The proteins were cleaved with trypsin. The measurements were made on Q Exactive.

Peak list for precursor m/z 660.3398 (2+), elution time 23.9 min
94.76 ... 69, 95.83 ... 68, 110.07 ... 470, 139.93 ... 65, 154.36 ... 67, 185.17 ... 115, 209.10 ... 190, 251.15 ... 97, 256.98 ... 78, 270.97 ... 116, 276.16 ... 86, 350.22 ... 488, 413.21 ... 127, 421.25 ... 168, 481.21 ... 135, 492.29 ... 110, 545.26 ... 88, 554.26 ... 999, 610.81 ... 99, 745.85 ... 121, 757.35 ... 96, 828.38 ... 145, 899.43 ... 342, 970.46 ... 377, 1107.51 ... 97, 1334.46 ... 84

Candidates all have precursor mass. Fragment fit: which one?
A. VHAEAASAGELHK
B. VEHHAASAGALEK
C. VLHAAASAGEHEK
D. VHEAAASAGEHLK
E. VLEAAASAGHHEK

Choice C, VLHAAASAGEHEK. Tally of matched b and y ions: 1 for A, 2 for B, 12 for C, 1 for D and 5 for E.

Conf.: secure, 99%
Explained peaks: [(110.07, "immonium H"), (185.17, "a2"), (209.10, "int(HA)"), (251.15, "int(LH)"), (276.16, "y2"), (350.22, "b3"), (413.21, "y3"), (421.25, "b4"), (492.29, "b5"), (545.26, "y11-H2O++"), (554.26, "y11++"), (610.81, "y12++"), (757.35, "y7"), (828.38, "y8"), (899.43, "y9"), (970.46, "y10"), (1107.51, "y11")]